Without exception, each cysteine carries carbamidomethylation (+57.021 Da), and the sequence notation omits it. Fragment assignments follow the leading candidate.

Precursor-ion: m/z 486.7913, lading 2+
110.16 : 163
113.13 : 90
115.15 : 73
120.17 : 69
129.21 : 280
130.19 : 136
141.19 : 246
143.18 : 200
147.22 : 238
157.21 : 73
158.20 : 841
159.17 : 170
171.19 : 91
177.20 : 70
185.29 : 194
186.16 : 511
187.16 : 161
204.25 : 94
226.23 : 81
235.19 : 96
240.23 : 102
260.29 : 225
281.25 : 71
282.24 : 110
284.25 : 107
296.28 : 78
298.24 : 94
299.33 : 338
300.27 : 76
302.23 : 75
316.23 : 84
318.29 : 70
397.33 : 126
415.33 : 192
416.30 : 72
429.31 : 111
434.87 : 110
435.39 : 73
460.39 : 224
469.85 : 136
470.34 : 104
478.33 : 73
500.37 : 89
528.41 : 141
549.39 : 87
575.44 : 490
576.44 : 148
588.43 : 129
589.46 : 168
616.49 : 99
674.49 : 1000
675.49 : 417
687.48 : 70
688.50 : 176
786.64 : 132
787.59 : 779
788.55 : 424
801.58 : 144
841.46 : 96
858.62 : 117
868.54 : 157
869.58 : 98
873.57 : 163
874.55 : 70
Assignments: 674.49: y6, 158.20: a2, 787.59: y7, 186.16: b2, 575.44: y5, 788.55: y7 M+1, 675.49: y6 M+1, 299.33: b3, 129.21: y1-H2O, 147.22: y1, 260.29: y2, 460.39: y4, 576.44: y5 M+1, 858.62: y8, 282.24: b3-NH3, 281.25: b3-H2O
Interpretation: NALVDSLIK
Assignment confidence: 0.99
Chemical formula: C43H77N11O14
Monoisotopic mass: 971.5651 Da
Error: +3.0 ppm
Intensity explained: 53%
Backbone bonds with an ion: 7 of 8
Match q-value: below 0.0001
Source protein: Phosphonate ABC transporter, periplasmic phosphonate-binding protein (Nmar_0875, A9A1D6)
Position in protein: 301-309
Species: Nitrosopumilus maritimus
Residues the ladder does not order: S6-L7

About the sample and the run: Organism: Nitrosopumilus maritimus SCM1. Conditions of this sample: strain: SCM1; material: whole cells; medium: trace metal clean medium with 1 mM ammonia. The proteins underwent trypsin digestion. Instrument: Orbitrap Fusion. Expect fragment mass errors of up to 0.5 m/z.